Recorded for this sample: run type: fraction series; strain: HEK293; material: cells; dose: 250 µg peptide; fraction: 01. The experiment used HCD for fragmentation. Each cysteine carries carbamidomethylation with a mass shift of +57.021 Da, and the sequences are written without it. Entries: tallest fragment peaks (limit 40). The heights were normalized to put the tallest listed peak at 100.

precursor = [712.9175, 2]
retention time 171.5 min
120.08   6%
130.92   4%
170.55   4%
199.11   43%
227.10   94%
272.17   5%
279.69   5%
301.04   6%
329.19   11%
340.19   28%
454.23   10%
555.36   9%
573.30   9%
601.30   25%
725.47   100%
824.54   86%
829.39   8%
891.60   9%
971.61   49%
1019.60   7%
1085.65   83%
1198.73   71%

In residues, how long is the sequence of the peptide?
Residues: 13.

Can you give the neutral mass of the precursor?
Subtract 1.00728 from the m/z and multiply the result by 2: 1423.820 Da.

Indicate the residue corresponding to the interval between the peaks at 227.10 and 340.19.
Observed 113.09, residue mass 113.08, matched to leucine or isoleucine (L/I).

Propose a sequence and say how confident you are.
PEINFVGLLIGPR
Probability: 99%

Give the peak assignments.
120.08,immonium F
199.11,a2
227.10,b2
272.17,y2
329.19,y3
340.19,b3
454.23,b4
555.36,y5
573.30,a5
601.30,b5
725.47,y7
824.54,y8
971.61,y9
1085.65,y10
1198.73,y11

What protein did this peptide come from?
Splicing factor 1 (SF1, Q15637), residues 148 to 160.

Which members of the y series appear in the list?
y2, y3, y5, y7, y8, y9, y10 and y11.

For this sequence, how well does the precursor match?
Compared with the calculated m/z (712.9166), the error amounts to +1.2 ppm.